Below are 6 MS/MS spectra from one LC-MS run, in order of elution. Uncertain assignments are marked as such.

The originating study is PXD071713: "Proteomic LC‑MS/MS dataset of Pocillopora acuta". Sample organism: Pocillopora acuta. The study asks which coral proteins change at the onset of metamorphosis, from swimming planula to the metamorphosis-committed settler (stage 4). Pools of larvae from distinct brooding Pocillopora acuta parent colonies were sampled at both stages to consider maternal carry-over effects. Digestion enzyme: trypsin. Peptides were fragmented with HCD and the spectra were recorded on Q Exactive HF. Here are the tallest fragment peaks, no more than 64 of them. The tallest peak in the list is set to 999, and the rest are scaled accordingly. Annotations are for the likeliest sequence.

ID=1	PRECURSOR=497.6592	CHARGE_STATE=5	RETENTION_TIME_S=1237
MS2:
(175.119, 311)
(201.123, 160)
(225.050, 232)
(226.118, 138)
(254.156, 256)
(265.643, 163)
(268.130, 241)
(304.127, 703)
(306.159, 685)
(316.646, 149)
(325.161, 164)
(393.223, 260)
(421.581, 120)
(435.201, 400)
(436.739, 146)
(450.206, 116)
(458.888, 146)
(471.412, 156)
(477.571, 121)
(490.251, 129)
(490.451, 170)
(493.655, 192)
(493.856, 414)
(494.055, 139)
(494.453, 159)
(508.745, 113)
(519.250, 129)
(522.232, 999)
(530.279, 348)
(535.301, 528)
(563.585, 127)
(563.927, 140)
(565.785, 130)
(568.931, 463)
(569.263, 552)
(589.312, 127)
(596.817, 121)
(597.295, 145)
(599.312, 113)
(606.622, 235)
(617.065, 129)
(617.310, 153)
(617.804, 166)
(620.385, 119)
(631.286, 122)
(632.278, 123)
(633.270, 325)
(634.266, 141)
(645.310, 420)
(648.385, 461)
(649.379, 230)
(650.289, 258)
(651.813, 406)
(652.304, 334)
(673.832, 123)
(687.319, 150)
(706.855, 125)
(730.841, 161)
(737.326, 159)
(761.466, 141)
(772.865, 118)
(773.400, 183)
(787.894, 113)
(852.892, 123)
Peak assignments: 175.119 y1+ | 265.643 y4++ | 325.161 b3-NH3+ | 393.223 y3+ | 436.739 y7++ | 477.571 y12+++ | 493.655 precursor-H2O^5 | 493.856 precursor-NH3^5 | 494.055 precursor-NH3^5 M+1 | 530.279 y4+ | 535.301 b5-NH3+ | 565.785 y9++ | 568.931 y14+++ | 569.263 y14+++ M+1 | 606.622 y15+++ | 645.310 y5+ | 648.385 b6-NH3+ | 651.813 y11++ | 706.855 y12-H2O++ | 761.466 b7-NH3+ | 772.865 y13++ | 773.400 y6+ | 852.892 y14++
Best hit: QGRPILIC[Carbamidomethyl]NKGDEEVKDHAFR at M+2 - highly likely or Q[Deamidated]GRPILIC[Carbamidomethyl]NKGDEEVKDHAFR at M+1 - less likely
Deamidation and a 13C precursor both add about 1 Da.
Calculated monoisotopic mass: 2481.2547 Da
Order not shown by the fragments: Q1-L6, G11-D12, A19-F20

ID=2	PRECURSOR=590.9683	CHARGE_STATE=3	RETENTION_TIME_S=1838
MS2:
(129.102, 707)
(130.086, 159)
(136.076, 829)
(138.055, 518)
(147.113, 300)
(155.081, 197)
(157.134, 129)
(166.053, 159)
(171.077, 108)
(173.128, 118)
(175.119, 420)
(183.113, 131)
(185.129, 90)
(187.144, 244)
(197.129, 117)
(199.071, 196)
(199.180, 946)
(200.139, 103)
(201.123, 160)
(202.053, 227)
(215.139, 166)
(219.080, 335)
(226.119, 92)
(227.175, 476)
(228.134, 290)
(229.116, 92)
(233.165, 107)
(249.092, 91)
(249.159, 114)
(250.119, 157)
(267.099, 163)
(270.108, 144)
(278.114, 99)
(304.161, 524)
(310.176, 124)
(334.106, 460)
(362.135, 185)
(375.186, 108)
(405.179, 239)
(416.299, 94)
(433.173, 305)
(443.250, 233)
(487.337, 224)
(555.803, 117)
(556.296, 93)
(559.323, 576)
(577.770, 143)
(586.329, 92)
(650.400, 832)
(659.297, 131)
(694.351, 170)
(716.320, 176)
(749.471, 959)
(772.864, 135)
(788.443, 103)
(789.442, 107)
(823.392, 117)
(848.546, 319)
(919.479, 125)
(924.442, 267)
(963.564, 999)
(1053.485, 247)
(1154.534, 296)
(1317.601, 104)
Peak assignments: nothing assigned
Best hit: none found

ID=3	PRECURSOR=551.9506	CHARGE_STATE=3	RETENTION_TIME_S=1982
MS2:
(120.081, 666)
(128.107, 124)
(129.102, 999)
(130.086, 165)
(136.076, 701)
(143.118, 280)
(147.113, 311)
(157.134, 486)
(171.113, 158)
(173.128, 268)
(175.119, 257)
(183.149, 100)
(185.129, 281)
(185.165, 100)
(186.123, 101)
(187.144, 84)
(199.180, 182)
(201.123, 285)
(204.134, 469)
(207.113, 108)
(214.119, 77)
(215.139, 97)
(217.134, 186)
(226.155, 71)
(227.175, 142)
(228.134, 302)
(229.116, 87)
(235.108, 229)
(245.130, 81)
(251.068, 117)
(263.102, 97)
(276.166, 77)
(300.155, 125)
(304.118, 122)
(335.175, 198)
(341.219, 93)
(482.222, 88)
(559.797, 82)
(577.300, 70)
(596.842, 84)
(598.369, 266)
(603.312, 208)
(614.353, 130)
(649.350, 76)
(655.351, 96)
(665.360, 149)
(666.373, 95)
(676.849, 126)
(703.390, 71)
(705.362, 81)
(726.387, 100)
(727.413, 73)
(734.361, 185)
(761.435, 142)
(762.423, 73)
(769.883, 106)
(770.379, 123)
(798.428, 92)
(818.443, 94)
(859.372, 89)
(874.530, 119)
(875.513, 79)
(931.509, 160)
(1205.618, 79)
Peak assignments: 120.081 imm. F | 129.102 y1-H2O+ | 130.086 y1-NH3+ | 147.113 y1+ | 157.134 a2+ | 185.129 b2+ | 186.123 y2-H2O+ | 204.134 y2+ | 300.155 b3+ | 335.175 y3+ | 559.797 y10++ | 577.300 y5+ | 603.312 y11++ | 676.849 y12++ | 705.362 y6+ | 734.361 y13++ | 769.883 y14++ | 770.379 y14++ M+1 | 818.443 y7+ | 1205.618 y11+
Best hit: LADFSGDKLQEIMGK at M+2 - almost certain
Calculated monoisotopic mass: 1650.8287 Da
Order not shown by the fragments: G6-K8, E11-I12

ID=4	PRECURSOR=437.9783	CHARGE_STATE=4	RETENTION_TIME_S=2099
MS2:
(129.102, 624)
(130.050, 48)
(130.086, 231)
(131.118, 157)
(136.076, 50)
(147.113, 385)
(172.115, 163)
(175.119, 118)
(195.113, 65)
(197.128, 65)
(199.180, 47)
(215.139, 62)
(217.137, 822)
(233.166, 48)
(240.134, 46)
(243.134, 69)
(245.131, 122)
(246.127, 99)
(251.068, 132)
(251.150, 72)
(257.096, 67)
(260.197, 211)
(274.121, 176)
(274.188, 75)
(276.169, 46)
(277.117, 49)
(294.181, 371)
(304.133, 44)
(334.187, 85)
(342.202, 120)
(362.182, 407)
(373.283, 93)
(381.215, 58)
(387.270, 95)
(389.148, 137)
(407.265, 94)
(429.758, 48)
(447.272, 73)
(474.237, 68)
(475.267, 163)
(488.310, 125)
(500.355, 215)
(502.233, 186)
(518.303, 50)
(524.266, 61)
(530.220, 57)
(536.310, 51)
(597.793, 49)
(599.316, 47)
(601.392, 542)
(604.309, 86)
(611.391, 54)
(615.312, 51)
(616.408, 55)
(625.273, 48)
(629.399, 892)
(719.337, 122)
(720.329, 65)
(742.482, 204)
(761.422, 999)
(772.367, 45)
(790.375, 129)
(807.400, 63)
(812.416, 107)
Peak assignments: 129.102 y1-H2O+ | 130.086 y1-NH3+ | 147.113 y1+ | 215.139 a2+ | 243.134 b2+ | 276.169 y2-H2O+ | 294.181 y2+ | 362.182 b3-H2O+ | 407.265 y3+ | 475.267 b4-H2O+ | 536.310 y4+ | 597.793 b10-H2O++ | 604.309 b5-H2O+ | 719.337 b6-H2O+ | 790.375 b7-H2O+ | 812.416 y6+
Best hit: ELHLEDAKFEEIFK at M+1 - highly likely
Calculated monoisotopic mass: 1746.8829 Da
Order not shown by the fragments: E1-L2, H3-K8, F9-E10

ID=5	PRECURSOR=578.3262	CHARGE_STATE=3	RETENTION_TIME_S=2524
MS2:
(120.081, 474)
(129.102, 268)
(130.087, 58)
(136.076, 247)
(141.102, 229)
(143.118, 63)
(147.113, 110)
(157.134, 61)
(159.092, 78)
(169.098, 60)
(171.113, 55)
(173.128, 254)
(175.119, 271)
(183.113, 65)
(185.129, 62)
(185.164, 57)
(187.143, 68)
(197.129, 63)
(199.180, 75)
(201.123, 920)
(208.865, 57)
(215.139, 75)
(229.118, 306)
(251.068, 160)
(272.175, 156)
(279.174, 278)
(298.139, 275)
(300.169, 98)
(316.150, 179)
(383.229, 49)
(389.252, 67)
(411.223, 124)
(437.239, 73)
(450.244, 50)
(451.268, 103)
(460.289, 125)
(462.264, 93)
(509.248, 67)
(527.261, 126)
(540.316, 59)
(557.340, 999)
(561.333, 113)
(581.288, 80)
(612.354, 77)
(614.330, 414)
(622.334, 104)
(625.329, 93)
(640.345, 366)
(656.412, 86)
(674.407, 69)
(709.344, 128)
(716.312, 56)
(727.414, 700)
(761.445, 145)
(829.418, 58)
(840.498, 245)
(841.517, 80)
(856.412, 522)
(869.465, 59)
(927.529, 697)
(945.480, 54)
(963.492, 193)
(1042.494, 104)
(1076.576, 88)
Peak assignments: 120.081 imm. F | 175.119 y1+ | 279.174 y5++ | 383.229 internal PATL | 389.252 y3+ | 437.239 internal LPPE | 460.289 y4+ | 509.248 b4-H2O+ | 527.261 b4+ | 540.316 y5-NH3+ | 557.340 y5+ | 612.354 a5+ | 622.334 b5-H2O+ | 640.345 b5+ | 656.412 y6+ | 945.480 b8-H2O+ | 963.492 b8+ | 1076.576 b9+
Best hit: EFLHLPPEIVPATLR at M+1 - highly likely
Calculated monoisotopic mass: 1730.9719 Da
Order not shown by the fragments: E1-H4, P6-E8, T13-L14

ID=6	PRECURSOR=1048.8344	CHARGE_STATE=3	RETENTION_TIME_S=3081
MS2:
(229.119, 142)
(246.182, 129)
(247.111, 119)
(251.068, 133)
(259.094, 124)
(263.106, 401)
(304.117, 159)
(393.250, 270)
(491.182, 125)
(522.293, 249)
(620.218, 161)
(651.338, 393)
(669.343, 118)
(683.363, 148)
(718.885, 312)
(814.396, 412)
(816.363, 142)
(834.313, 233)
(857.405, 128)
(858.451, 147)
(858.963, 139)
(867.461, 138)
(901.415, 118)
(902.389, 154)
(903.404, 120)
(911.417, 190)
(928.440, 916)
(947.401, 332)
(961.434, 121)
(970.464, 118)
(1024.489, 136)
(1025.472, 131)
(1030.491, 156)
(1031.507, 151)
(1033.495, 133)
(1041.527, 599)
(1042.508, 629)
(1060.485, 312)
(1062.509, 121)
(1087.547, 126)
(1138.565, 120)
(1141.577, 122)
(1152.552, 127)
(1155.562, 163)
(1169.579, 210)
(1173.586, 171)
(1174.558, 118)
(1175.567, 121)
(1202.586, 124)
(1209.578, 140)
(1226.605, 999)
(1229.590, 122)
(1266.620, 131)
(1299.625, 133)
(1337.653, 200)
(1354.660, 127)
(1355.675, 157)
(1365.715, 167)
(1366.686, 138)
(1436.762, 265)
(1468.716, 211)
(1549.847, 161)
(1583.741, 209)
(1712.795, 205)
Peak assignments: 229.119 internal EV | 246.182 y2+ | 259.094 internal EE | 393.250 y3+ | 491.182 b4+ | 522.293 y4+ | 620.218 b5+ | 651.338 y5+ | 814.396 y6+ | 834.313 b7+ | 911.417 y7-NH3+ | 928.440 y7+ | 947.401 b8+ | 1024.489 y8-NH3+ | 1033.495 y18-NH3++ | 1041.527 y8+ | 1042.508 precursor-NH3+++ | 1060.485 b9+ | 1152.552 y9-NH3+ | 1155.562 b10-H2O+ | 1169.579 y9+ | 1173.586 b10+ | 1209.578 y10-NH3+ | 1226.605 y10+ | 1299.625 b12-H2O+ | 1337.653 y11-NH3+ | 1354.660 y11+ | 1355.675 y11+ M+1 | 1468.716 y12+ | 1583.741 y13+ | 1712.795 y14+
Best hit: MTEEEVDLLLSGLEDNQGQINYEEFVK at M+2 - almost certain
Calculated monoisotopic mass: 3141.4700 Da
Order not shown by the fragments: M1-E4, V6-D7, S11-L13, V26-K27